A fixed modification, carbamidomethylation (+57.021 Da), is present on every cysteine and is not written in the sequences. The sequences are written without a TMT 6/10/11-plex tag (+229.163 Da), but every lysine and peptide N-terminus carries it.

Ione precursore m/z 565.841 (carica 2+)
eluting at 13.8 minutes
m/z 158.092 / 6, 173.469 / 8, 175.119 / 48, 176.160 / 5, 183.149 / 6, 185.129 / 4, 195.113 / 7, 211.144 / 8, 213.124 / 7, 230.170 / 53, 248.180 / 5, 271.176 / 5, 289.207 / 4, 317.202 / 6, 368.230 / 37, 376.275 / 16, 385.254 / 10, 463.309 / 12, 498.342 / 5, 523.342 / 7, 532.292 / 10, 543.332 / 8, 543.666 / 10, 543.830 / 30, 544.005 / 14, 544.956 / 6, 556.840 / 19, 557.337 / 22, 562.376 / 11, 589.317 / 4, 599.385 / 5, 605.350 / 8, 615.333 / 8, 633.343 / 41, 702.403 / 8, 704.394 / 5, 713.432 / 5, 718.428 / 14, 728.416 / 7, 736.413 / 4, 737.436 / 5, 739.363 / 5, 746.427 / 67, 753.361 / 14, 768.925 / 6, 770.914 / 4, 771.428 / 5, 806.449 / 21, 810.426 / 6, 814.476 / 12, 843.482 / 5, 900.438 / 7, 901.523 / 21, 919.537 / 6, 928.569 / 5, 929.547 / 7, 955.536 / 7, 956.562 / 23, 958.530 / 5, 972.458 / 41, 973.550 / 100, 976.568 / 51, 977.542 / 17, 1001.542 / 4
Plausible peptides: {"STNTLPLR": "firm"}
Chemical formula: C46[13C]4H88N13[15N]O15
Monoisotopic mass: 1129.6658 Da
Intensity explained: 45%
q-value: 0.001
Order not fixed by the main ion series: none
Assigned peaks:
b5 746.43
cleaved tag 230.17
y1 175.12
b4 633.34
y3-NH3 368.23
b7 956.56
precursor-NH3(2+) 557.34
precursor-H2O(2+) 556.84
a5 718.43
y7 814.48
b3 532.29
y3 385.25
a4 605.35
b4-H2O 615.33
b5-H2O 728.42
b1 317.20
y1-NH3 158.09
y4 498.34
b6 843.48
y2-NH3 271.18
a7 928.57
y5 599.39
y6 713.43
a1 289.21

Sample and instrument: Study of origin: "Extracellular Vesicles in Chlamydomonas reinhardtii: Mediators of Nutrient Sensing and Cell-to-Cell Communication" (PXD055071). The specimen is from Chlamydomonas reinhardtii. Experimental condition: material: extracellular vesicles from culture medium. Cleaved with trypsin. MS/MS on Orbitrap Fusion, fragmentation by HCD.